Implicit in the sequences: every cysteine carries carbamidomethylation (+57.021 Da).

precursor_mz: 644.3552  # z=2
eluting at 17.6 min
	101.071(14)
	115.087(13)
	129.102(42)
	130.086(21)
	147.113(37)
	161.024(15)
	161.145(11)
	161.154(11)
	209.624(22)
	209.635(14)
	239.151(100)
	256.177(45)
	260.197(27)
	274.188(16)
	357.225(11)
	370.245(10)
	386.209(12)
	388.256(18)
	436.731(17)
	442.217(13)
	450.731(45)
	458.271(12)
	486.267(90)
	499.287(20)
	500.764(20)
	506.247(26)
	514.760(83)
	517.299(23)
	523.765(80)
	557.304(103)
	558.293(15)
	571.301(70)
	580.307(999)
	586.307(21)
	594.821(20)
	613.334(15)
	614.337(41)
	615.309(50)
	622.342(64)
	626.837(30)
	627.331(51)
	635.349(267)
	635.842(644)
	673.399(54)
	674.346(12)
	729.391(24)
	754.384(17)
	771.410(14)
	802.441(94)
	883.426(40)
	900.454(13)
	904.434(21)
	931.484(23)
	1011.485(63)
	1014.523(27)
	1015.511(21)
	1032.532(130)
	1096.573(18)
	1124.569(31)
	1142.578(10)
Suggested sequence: VRTEEREQIK, probability 70%; VRTQ(deam)EREQIK, probability 20%
Fragment matches (first sequence):
101.071  immonium Q
129.102  y1-H2O+
130.086  y1-NH3+
147.113  y1+
239.151  b2-NH3+
256.177  b2+
260.197  y2+
357.225  b3+
370.245  y3-H2O+
386.209  b6++
388.256  y3+
442.217  b7-NH3++
450.731  b7++
458.271  a4+
486.267  b4+
499.287  y4-H2O+
506.247  b8-NH3++
514.760  b8++
517.299  y4+
571.301  b9++
586.307  y9-NH3++
594.821  y9++
615.309  b5+
635.349  p-H2O++
635.842  p-NH3++
673.399  y5+
754.384  b6-NH3+
771.410  b6+
802.441  y6+
883.426  b7-NH3+
900.454  b7+
931.484  y7+
1011.485  b8-NH3+
1014.523  y8-H2O+
1015.511  y8-NH3+
1032.532  y8+
1124.569  b9-NH3+

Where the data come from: Sample origin: Homo sapiens. The proteins were cleaved with trypsin. Fragmentation type: HCD.